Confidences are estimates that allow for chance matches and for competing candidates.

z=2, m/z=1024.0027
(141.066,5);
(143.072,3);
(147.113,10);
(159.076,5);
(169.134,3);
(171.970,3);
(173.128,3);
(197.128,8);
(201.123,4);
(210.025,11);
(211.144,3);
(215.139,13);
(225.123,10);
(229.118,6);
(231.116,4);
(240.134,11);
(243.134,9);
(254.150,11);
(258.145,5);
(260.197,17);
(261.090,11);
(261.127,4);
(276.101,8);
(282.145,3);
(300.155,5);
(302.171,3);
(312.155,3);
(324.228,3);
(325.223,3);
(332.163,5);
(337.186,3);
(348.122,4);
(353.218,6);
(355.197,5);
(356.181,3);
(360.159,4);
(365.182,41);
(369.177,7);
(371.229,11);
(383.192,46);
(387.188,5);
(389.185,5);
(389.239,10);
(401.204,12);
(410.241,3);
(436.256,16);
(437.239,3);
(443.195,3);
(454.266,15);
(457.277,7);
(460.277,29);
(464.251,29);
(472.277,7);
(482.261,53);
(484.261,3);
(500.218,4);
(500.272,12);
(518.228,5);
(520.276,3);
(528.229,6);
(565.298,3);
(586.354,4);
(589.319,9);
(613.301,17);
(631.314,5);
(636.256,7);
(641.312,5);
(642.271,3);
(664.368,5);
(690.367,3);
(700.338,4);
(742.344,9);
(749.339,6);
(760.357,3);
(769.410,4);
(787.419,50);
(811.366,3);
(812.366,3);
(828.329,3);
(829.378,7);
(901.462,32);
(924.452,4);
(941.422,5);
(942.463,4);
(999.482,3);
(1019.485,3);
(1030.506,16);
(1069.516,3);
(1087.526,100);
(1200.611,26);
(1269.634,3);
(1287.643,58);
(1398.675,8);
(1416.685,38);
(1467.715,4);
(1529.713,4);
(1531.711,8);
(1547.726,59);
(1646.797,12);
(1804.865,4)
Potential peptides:
- ELGTVMESLGENPTEAELK [99%]
PTMs: none; Molecular formula: C86H143N21O34S; Monoisotopic mass: 2045.9827 Da; Precursor mass error: +4.0 ppm; Intensity explained: 73%; Bonds covered: 17 of 18; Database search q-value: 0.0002; Taxon: Porites lobata; Residues the ladder does not order: E1-L2
Marked peaks: 147.113 [y1]; 260.197 [y2]; 389.239 [y3]; 460.277 [y4]; 589.319 [y5]; 690.367 [y6]; 787.419 [y7]; 901.462 [y8]; 1030.506 [y9]; 1087.526 [y10]; 1200.611 [y11]; 1287.643 [y12]; 1416.685 [y13]; 1547.726 [y14]; 1646.797 [y15]; 1804.865 [y17]; 243.134 [b2]; 300.155 [b3]; 401.204 [b4]; 500.272 [b5]; 631.314 [b6]; 760.357 [b7]; 371.229 [y3-H2O]; 769.410 [y7-H2O]; 1069.516 [y10-H2O]; 1269.634 [y12-H2O]; 1398.675 [y13-H2O]; 700.338 [y13-NH3++]; 1529.713 [y14-H2O]; 225.123 [b2-H2O]; 282.145 [b3-H2O]; 383.192 [b4-H2O]; 482.261 [b5-H2O]; 613.301 [b6-H2O]; 742.344 [b7-H2O]; 829.378 [b8-H2O]; 942.463 [b9-H2O]; 999.482 [b10-H2O]; 215.139 [a2]; 472.277 [a5]; 141.066 [GT-H2O internal]; 159.076 [GT internal]; 173.128 [TV-CO internal]; 201.123 [TV internal]; 231.116 [VM internal]; 240.134 [GTV-H2O internal]; 258.145 [GTV internal]; 261.090 [ME internal]; 332.163 [TVM internal]; 348.122 [MES internal]; 360.159 [VME internal]; 387.188 [ESLG internal]; 389.185 [GTVM internal]; 528.229 [PTEAE internal]; 641.312 [PTEAEL internal]

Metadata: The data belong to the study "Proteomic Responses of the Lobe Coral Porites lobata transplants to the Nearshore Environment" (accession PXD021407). This one is from Porites lobata. The peptides result from digestion with trypsin. MS2 spectra: HCD, acquired on Q Exactive.